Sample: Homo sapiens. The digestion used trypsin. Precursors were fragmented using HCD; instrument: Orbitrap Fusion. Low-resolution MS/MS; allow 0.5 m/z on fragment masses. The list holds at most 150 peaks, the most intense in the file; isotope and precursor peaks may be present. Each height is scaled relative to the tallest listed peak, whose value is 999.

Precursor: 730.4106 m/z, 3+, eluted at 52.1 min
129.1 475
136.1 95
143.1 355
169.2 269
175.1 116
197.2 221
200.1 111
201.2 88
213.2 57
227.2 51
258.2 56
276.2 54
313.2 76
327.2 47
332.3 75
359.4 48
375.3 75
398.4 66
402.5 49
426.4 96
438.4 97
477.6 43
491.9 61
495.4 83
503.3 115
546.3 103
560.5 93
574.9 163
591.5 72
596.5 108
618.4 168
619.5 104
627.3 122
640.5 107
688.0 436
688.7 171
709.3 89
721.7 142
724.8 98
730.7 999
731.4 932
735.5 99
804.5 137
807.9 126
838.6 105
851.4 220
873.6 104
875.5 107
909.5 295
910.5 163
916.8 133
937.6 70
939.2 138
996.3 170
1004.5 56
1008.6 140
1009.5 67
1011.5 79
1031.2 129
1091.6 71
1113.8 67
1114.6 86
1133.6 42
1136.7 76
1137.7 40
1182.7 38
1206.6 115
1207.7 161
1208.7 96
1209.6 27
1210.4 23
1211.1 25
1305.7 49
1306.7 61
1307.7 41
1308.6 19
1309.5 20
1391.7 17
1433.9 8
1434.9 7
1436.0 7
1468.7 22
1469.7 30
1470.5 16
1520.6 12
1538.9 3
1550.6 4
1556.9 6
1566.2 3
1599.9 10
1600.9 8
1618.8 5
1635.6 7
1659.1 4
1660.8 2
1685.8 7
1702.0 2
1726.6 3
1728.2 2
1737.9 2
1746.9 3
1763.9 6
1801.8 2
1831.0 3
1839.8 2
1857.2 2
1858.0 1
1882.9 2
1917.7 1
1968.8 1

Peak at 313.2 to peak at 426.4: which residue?
That is a gap of 113.2, so it matches leucine or isoleucine (L/I) (residue mass 113.1).

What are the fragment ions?
m/z 332.3: y3
m/z 495.4: y4
m/z 596.5: y5
m/z 709.3: y6
m/z 838.6: y7
m/z 909.5: y8
m/z 1008.6: y9
m/z 1136.7: y10
m/z 1207.7: y11
m/z 1306.7: y12
m/z 1763.9: y16
m/z 939.2: y17 2+
m/z 1031.2: y19 2+
m/z 688.0: y19 3+
m/z 200.1: b2
m/z 313.2: b3
m/z 426.4: b4
m/z 491.9: b9 2+
m/z 591.5: b11 2+
m/z 129.1: y1-H2O
m/z 258.2: y2-NH3
m/z 873.6: y16-H2O 2+
m/z 398.4: a4
m/z 724.8: precursor-H2O 3+
m/z 136.1: imm(Y)
m/z 910.5: y8 13C
m/z 1009.5: y9 13C
m/z 1137.7: y10 13C
m/z 1208.7: y11 13C
m/z 1307.7: y12 13C

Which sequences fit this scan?
KALIEAEKVAQVAEITYGQK
Conf.: 99%